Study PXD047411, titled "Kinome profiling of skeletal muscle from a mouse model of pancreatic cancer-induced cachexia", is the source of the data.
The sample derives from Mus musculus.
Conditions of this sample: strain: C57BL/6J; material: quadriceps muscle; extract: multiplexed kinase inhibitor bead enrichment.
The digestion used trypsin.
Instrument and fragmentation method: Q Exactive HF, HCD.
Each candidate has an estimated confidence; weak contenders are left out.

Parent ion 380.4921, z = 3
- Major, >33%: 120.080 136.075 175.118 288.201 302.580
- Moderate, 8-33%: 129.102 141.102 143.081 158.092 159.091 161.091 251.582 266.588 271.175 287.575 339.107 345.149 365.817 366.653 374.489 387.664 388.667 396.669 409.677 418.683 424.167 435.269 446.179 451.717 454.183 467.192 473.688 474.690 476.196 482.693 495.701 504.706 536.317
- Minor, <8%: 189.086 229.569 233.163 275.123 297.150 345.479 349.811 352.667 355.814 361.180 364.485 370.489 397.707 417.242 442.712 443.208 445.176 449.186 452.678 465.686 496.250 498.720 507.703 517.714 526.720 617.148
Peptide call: STDFDTFLR plus a calcium ion in place of two protons (+37.947 Da), site not determined (fairly confident, 90%)
Assigned peaks:
mz,ion
175.118,y1
120.080,immonium F
288.201,y2
435.269,y3
418.683,y6++
476.196,y7++
158.092,y1-NH3
374.489,prec-H2O+++
161.091,a2
409.677,y6-H2O++
536.317,y4
467.192,y7-H2O++
271.175,y2-NH3
345.149,y5++
526.720,y8++
189.086,b2
517.714,y8-H2O++